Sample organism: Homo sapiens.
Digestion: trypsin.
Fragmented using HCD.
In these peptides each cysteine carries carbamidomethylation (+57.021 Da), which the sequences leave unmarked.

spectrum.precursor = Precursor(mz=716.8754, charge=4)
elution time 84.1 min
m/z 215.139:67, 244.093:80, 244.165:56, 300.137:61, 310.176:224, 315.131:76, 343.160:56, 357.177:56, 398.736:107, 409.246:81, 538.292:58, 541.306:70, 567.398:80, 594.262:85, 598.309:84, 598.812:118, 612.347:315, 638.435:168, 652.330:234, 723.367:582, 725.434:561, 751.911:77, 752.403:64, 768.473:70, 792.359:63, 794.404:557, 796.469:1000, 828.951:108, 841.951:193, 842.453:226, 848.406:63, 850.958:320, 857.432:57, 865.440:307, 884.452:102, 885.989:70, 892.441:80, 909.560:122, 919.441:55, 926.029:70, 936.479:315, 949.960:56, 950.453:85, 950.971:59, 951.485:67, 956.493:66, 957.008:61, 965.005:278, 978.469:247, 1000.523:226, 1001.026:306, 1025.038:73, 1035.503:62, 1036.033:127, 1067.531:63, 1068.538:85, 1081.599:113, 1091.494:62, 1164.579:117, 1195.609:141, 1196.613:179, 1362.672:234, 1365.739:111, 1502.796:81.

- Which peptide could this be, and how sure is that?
    [Carbamyl]-DLRLAIALGDAVNHPTPMAAAANEVYK, 99%

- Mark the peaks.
  NE internal 244.093, PMA internal 300.137, y2+ 310.176, ANE internal 315.131, NEV internal 343.160, ALGD internal 357.177, b7++ 398.736, y3+ 409.246, y4+ 538.292, b4+ 541.306, b5+ 612.347, y5+ 652.330, y6+ 723.367, b6+ 725.434, b14++ 751.911, a7+ 768.473, y7+ 794.404, b7+ 796.469, b16-H2O++ 841.951, b16-NH3++ 842.453, y8-NH3+ 848.406, b16++ 850.958, y8+ 865.440, y17++ 892.441, b8+ 909.560, y9-NH3+ 919.441, y9+ 936.479, y18++ 949.960, b18-NH3++ 956.493, b18++ 965.005, y19++ 978.469, b19++ 1000.523, b19++ isotope 1001.026, b20++ 1036.033, y10+ 1067.531, b10+ 1081.599, y11+ 1164.579, y13+ 1362.672, b13+ 1365.739, b14+ 1502.796